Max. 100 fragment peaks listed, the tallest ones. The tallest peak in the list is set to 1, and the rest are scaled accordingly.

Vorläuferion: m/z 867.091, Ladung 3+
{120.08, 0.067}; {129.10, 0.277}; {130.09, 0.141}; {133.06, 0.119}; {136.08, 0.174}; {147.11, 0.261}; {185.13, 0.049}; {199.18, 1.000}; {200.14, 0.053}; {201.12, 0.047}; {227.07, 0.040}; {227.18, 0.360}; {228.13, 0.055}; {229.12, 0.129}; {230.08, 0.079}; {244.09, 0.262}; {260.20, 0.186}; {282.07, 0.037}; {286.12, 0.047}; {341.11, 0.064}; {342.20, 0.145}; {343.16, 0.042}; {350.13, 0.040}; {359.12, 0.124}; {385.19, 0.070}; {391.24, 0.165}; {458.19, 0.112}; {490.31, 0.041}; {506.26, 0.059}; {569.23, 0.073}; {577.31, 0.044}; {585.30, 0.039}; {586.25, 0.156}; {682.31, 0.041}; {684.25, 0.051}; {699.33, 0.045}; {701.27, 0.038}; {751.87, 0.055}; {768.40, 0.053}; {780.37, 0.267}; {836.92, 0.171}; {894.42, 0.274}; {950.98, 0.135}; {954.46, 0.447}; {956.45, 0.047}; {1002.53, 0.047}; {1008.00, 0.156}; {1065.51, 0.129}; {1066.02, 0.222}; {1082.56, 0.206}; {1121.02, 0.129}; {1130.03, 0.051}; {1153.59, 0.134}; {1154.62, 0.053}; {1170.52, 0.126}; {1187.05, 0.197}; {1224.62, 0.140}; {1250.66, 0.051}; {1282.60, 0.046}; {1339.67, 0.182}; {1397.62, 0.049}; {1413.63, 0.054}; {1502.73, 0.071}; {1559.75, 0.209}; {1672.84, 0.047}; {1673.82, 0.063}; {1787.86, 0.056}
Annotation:
147.11	y1 +K
260.20	y2 +I
391.24	y3 +M
506.26	y4 +D
768.40	y6 +YV
954.46	y8 +GE
1082.56	y9 +K
1153.59	y10 +A
1224.62	y11 +A
1339.67	y12 +D
1502.73	y13 +Y
751.87	y13 2+
1559.75	y14 +G
780.37	y14 2+
1672.84	y15 +L
836.92	y15 2+
1787.86	y16 +D
894.42	y16 2+
950.98	y17 2+ +L
1008.00	y18 2+ +N
1065.51	y19 2+ +D
1187.05	y21 2+ +DQ
227.18	b2 +LL
342.20	b3 +D
699.33	b6 +QDN
129.10	y1-H2O
130.09	y1-NH3
1121.02	y20-NH3 2+
682.31	b6-NH3
199.18	a2
200.14	int AK
201.12	int LD-CO
228.13	int NL
229.12	int LD
230.08	int DN
244.09	int DQ
343.16	int DNL
350.13	int YDA
359.12	int DQD
458.19	int DNLD
136.08	immonium Y
1066.02	y19 2+ isotope
Assignment: LLDQDNLDLGYDAAKGEYVDMIK (confidence 0.99)
Monoisotopic mass: 2598.2523 Da
Share of listed intensity explained: 82%
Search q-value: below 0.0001
Protein match: Chaperonin CPN60-2, mitochondrial (LOC101250927, A0A3Q7I956)
Residues: 500-522
Species: Solanum lycopersicum
Residues the ladder does not order: G16-E17, Y18-V19

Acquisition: Material from Solanum lycopersicum was analysed. Conditions of this sample: strain: Micro-Tom; material: stamens from 10 mm floral buds. enzyme=trypsin. Instrument | Q Exactive.